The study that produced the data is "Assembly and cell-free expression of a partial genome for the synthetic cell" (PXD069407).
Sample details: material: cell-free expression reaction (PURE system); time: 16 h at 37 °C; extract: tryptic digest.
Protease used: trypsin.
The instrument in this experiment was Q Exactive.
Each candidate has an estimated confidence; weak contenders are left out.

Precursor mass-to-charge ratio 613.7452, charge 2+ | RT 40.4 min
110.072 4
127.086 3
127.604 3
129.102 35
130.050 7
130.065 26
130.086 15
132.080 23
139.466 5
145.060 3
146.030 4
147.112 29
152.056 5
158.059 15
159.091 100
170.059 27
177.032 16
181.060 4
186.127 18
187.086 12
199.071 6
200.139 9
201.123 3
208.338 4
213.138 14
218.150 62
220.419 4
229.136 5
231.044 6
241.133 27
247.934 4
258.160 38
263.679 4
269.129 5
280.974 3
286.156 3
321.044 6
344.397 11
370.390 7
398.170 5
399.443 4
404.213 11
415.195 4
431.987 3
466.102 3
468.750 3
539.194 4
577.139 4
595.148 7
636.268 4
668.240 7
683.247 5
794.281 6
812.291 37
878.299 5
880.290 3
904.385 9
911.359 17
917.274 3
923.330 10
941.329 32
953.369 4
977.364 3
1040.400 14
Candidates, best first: {"WVEC[+305.0682]ADAK": "90%"}
Mods: glutathionylation on C4 | Formula: C50H75N13O19S2 | Calculated monoisotopic mass: 1225.4744 Da | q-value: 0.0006 | Order not shown by the fragments: A5-D6
Peak annotations:
m/z 147.11: y1
m/z 218.15: y2
m/z 404.21: y4
m/z 812.29: y5
m/z 941.33: y6
m/z 1040.40: y7
m/z 286.16: b2
m/z 415.20: b3
m/z 129.10: y1-H2O
m/z 130.09: y1-NH3
m/z 200.14: y2-H2O
m/z 201.12: y2-NH3
m/z 794.28: y5-H2O
m/z 923.33: y6-H2O
m/z 258.16: a2
m/z 595.15: int(C[+305.0682]AD)
m/z 159.09: imm W